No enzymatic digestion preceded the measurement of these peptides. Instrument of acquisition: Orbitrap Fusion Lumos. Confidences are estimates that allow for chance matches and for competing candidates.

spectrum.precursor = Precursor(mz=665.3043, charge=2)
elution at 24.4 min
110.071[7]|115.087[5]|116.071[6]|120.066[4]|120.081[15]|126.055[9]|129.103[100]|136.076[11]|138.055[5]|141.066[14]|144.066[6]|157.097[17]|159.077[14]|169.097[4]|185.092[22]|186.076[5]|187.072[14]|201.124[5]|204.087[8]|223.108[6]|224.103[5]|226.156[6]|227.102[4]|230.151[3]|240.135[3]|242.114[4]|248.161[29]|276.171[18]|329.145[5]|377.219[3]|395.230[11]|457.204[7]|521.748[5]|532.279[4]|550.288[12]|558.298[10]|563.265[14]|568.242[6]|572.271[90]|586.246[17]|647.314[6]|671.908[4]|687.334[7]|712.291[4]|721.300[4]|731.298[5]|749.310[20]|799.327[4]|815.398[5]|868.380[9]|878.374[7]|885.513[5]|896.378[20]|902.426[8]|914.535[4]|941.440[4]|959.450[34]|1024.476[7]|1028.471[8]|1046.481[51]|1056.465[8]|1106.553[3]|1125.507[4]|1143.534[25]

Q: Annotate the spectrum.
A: y1 at 120.066 | Imm-F at 120.081 | Imm-Y at 136.076 | internal PS-CO at 157.097 | a2 at 159.077 | internal PS at 185.092 | b2 at 187.072 | internal PSG-H2O at 224.103 | y2-H2O at 230.151 | internal PSG at 242.114 | y2 at 248.161 | internal FK at 276.171 | internal PSGS at 329.145 | y3-H2O at 377.219 | y3 at 395.230 | internal PSGSQ at 457.204 | y4 at 558.298 | y10-H2O 2+ at 563.265 | internal QEYF at 568.242 | y10 2+ at 572.271 | internal PSGSQE at 586.246 | y5 at 687.334 | y6 at 815.398 | y7 at 902.426 | y8-H2O at 941.440 | y8 at 959.450 | y9-H2O at 1028.471 | y9 at 1046.481 | y10 at 1143.534

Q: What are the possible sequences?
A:
- ADPSGSQEYFKT: 0.99

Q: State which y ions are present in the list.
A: y1, y2, y3, y4, y5, y6, y7, y8, y9 and y10.

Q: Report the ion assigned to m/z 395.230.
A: The peak at m/z 395.230 belongs to y3, i.e. the last 3 residues (FKT), charge 1+.